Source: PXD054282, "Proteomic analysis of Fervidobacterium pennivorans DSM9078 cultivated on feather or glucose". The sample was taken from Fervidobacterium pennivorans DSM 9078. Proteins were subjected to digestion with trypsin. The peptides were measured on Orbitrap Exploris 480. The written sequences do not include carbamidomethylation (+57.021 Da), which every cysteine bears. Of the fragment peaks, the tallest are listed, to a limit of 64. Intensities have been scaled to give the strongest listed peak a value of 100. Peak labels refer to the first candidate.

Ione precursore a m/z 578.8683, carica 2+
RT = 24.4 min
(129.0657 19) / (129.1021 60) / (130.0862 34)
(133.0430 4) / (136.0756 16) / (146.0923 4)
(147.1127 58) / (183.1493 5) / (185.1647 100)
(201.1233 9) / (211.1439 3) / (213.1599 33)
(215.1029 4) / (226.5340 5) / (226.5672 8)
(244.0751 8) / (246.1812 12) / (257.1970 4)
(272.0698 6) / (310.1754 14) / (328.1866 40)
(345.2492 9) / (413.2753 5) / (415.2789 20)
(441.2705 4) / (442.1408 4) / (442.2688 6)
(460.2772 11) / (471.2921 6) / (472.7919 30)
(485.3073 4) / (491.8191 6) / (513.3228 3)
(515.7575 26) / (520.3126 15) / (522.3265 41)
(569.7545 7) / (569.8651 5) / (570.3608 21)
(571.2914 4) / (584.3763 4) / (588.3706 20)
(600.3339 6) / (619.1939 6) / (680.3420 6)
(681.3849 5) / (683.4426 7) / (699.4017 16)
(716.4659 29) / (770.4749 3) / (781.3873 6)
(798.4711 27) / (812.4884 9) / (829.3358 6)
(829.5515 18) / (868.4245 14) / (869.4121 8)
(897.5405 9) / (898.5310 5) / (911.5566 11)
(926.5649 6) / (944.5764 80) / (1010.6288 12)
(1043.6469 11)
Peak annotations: {"147.1127": "y1 +K", "246.1812": "y2 +V", "345.2492": "y3 +V", "460.2772": "y4 +D", "588.3706": "y5 +K", "716.4659": "y6 +K", "829.5515": "y7 +I", "415.2789": "y7++", "944.5764": "y8 +D", "472.7919": "y8++", "1043.6469": "y9 +V", "522.3265": "y9++", "213.1599": "b2 +IV", "328.1866": "b3 +D", "441.2705": "b4 +I", "812.4884": "b7 +KKD", "911.5566": "b8 +V", "1010.6288": "b9 +V", "129.1021": "y1-H2O", "130.0862": "y1-NH3", "442.2688": "y4-H2O", "926.5649": "y8-H2O", "513.3228": "y9-H2O++", "310.1754": "b3-H2O", "185.1647": "a2", "413.2753": "a4", "569.8651": "parent-H2O++", "570.3608": "parent-NH3++", "215.1029": "VD internal", "257.1970": "KK internal", "471.2921": "KKDV internal", "485.3073": "DIKK internal"}
Candidates, best first:
#1 IVDIKKDVVK | confident
Chemical formula: C53H97N13O15; Mass error: -0.6 ppm; Intensity explained: 72%; Source protein: Protein translocase subunit yajC (Ferpe_1761, H9UE71); Position in protein: 79-88; Taxon: Fervidobacterium pennivorans; Stretches of unproven order: none
Apparently also in the isolation window: QCSTCPLYK, charge 2, m/z 578.76; its peaks: y4 520.3126, y5 680.3420, y6 781.3873, y7 868.4245